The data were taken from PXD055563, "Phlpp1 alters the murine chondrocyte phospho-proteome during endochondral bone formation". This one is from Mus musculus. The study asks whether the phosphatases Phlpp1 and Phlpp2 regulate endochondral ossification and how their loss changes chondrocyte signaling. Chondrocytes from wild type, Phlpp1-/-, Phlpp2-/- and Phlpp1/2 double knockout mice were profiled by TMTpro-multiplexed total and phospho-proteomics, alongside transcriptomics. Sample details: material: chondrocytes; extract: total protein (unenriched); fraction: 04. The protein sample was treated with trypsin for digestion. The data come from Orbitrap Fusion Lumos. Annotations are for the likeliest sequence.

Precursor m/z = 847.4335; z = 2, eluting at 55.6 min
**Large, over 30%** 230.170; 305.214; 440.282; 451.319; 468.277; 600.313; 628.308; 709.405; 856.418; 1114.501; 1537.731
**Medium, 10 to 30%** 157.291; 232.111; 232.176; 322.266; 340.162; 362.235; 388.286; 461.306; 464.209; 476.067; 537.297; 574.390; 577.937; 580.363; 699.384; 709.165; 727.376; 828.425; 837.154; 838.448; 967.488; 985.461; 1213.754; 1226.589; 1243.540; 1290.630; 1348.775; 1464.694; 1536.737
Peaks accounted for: 628.308 = b2, 305.214 = whole tag, 468.277 = b1, 451.319 = y1, 856.418 = b4, 440.282 = a1, 1114.501 = b6, 709.405 = y3, 600.313 = a2, 985.461 = b5, 1243.540 = b7, 727.376 = b3, 967.488 = y5, 838.448 = y4, 699.384 = a3, 1226.589 = y7, 580.363 = y2, 828.425 = a4
Ranking:
- (tmtpro)-YC(cam)VEEEEK(tmtpro), probability 0.99
Modifications: a TMTpro tag on the N-terminus, carbamidomethylation on C2 and a TMTpro tag on K8 | Formula: C61[13C]14H118N12[15N]4O25S | Monoisotopic mass: 1692.8526 Da | Intensity explained: 59% | Backbone bonds with an ion: 7 of 7 | Neutral mass: 1692.852 Da